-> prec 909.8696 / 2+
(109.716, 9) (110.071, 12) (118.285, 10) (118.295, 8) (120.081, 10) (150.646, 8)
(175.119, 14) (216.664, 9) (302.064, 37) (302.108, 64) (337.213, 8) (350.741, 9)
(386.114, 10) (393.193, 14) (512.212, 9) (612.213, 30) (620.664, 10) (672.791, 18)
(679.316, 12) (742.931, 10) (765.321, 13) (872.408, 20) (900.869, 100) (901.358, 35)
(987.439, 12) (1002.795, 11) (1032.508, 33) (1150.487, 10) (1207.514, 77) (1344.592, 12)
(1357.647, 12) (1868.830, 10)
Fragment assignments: y1+ +R 175.119, y3+ +SM 393.193, y7+ 872.408, y8+ +D 987.439, y9+ +Y 1150.487, y10+ +G 1207.514, y11+ +H 1344.592, y11++ 672.791, y14++ +GGA 765.321, b6+ 612.213, b4-H2O+ 386.114, p-H2O++ 900.869, p-NH3++ 901.358, imm H 110.071, imm F 120.081
Candidates:
* EC(cam)GGAHGYDNAFFSMR (0.99)
Modified residues: carbamidomethylation on C2 | Chemical formula: C77H107N23O25S2 | Calculated mass: 1817.7250 Da | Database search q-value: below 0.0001 | Measured neutral mass: 1817.725 Da

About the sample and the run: The specimen is from Arabidopsis thaliana. Recorded for this sample: strain: Columbia-0; genotype: wild type. The proteins had been digested by trypsin. Acquisition details: instrument Q Exactive HF, fragmentation HCD.